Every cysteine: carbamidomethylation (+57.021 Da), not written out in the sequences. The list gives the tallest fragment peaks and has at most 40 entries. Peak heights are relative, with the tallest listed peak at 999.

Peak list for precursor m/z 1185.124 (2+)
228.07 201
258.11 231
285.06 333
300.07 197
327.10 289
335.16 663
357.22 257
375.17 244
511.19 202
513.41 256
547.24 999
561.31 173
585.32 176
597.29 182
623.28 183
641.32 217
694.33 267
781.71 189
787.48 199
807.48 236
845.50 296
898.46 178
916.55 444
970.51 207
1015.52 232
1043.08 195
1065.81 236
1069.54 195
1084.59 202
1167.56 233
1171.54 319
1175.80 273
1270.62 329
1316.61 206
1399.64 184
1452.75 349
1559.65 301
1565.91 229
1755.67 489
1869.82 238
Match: GVQYLNEIK(+8.01)DSVVAGFQWATK(+8.01)
Match confidence: 0.99
Modifications: a heavy SILAC label on K9 and a heavy SILAC label on K21 | Intensity explained: 34% | Protein: Elongation factor 2 (EEF2, P13639) | Taxon: Homo sapiens | Precursor neutral mass: 2368.233 Da | Order not shown by the fragments: G1-Q3, Y4-L5, N6-E7, D10-V12, G15-F16, A19-K21
What each peak is: {"b3": 285.06, "y3": 327.10, "y4": 513.41, "b5": 561.31, "y5-H2O": 623.28, "y5": 641.32, "b7-NH3": 787.48, "y7": 845.50, "y8-H2O": 898.46, "y8": 916.55, "y9": 1015.52, "y18++": 1043.08, "y12": 1316.61, "y13": 1452.75, "y14": 1565.91}

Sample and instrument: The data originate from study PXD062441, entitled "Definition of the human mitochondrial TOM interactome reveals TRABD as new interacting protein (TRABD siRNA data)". Sample from Homo sapiens. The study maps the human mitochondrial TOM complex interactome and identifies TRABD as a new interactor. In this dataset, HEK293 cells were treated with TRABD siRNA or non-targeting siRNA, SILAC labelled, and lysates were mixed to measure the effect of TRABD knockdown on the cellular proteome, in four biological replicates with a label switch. Conditions of this sample: strain: HEK293 Flp-In T-REx; material: whole cell lysate; medium: SILAC DMEM high glucose with 10% dialyzed FBS; time: 72 h after siRNA transfection; silac mix: TRABD siRNA versus non-targeting siRNA. The peptides come from proteins digested with trypsin. Tandem mass spectra were obtained on Orbitrap Ascend by means of HCD fragmentation. Low-resolution MS/MS; allow 0.5 m/z on fragment masses.